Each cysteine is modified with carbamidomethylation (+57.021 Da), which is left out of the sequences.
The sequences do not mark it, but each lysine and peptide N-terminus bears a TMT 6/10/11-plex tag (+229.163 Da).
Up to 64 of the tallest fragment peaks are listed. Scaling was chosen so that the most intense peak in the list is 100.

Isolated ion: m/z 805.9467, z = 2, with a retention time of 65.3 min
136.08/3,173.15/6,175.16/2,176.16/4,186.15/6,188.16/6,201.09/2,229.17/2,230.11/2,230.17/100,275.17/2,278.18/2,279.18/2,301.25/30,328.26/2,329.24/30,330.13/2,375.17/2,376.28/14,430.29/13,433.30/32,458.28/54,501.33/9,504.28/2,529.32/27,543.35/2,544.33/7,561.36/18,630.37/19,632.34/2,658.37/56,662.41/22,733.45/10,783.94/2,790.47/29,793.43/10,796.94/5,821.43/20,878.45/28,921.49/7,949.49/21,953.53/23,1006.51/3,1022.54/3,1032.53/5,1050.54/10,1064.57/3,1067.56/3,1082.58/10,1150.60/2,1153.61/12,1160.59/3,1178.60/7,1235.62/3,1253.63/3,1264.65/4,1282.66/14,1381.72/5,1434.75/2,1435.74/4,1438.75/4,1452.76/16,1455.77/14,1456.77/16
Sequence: VEAEYGATQGK (confident, 99%)
Calculated monoisotopic mass: 1609.8717 Da
Matched intensity: 86%
Backbone bonds with an ion: 10 of 10
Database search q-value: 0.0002
Source protein: Rubrerythrin (Dhaf_4567, B8FWS0)
Location: 129-139
Precursor neutral mass: 1609.879 Da
Order not fixed by the main ion series: none
Fragment matches: 136.08: Imm-Y, 201.09: EA internal, 230.11: TQ internal, 230.17: whole tag, 301.25: a1, 329.24: b1, 330.13: EAE internal, 376.28: y1, 430.29: a2, 433.30: y2, 458.28: b2, 501.33: a3, 529.32: b3, 543.35: y3-H2O, 544.33: y3-NH3, 561.36: y3, 630.37: a4, 658.37: b4, 662.41: y4, 733.45: y5, 790.47: y6, 793.43: a5, 796.94: precursor-H2O^2, 821.43: b5, 878.45: b6, 921.49: a7, 949.49: b7, 953.53: y7, 1022.54: a8, 1032.53: b8-H2O, 1050.54: b8, 1064.57: y8-H2O, 1082.58: y8, 1150.60: a9, 1153.61: y9, 1160.59: b9-H2O, 1178.60: b9, 1235.62: b10, 1264.65: y10-H2O, 1282.66: y10

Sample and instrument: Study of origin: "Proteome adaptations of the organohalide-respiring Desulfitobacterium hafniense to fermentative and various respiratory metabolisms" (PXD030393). The analysed material came from Desulfitobacterium hafniense DCB-2. Cell pellets sonicated, SDS-solubilised, FASP digestion with Lys-C/trypsin, TMT10plex labelling, pooled, OFF-Gel fractionation into 12 fractions; nano RP C18 LC on Orbitrap Fusion Lumos, top-speed DDA with HCD. Sample details: strain: DCB-2; material: cells; extract: OFF-Gel peptide fraction; fraction: 02. The protease used was trypsin. Spectra were recorded on Orbitrap Fusion Lumos using HCD fragmentation.